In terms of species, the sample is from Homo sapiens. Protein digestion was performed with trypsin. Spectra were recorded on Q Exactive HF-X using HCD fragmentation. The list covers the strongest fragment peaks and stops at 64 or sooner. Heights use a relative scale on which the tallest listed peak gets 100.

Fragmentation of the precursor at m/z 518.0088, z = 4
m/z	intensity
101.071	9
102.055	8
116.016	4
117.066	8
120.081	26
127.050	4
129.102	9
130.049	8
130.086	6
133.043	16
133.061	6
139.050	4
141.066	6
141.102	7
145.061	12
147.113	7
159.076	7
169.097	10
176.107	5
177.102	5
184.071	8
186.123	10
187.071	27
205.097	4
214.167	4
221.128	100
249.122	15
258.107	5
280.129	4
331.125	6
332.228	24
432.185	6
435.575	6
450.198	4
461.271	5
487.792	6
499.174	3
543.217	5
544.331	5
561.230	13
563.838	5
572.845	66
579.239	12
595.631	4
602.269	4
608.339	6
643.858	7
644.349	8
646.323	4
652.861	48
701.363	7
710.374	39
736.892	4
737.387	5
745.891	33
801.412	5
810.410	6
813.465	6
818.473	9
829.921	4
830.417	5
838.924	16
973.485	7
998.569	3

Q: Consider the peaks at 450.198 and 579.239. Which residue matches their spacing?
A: The observed gap, 129.041, agrees with the residue mass of glutamate (E), 129.043.

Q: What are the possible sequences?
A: TFGSGEADC(+57.02)GLRPLFEK(+57.02)K
Assignment confidence: high, 90%

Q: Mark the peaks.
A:
147.113: y1
332.228: y2
461.271: y3
608.339: y4
818.473: y6
487.792: y7^2
544.331: y8^2
572.845: y9^2
652.861: y10^2
435.575: y10^3
710.374: y11^2
745.891: y12^2
810.410: y13^2
838.924: y14^2
249.122: b2
450.198: b5
579.239: b6
129.102: y1-H2O
130.086: y1-NH3
563.838: y9-H2O^2
643.858: y10-H2O^2
644.349: y10-NH3^2
701.363: y11-H2O^2
736.892: y12-H2O^2
801.412: y13-H2O^2
829.921: y14-H2O^2
830.417: y14-NH3^2
432.185: b5-H2O
561.230: b6-H2O
221.128: a2
117.066: int(GS-CO)
127.050: int(GS-H2O)
145.061: int(GS)
159.076: int(GE-CO)
177.102: int(FG-CO)
187.071: int(GE)
205.097: int(FG)
258.107: int(GEA)
331.125: int(GSGE)
102.055: immonium E
120.081: immonium F
133.043: immonium C(cam)
737.387: y12-H2O^2 isotope

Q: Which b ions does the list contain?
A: b2, b5 and b6.

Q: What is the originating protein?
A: Prothrombin (F2, P00734), residues 328 to 345.

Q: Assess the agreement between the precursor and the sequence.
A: The m/z should be 518.0085 in theory, so the error is +0.6 ppm.

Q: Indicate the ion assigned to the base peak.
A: m/z 221.128, ion a2, the first 2 residues (TF), charge 1+, minus CO.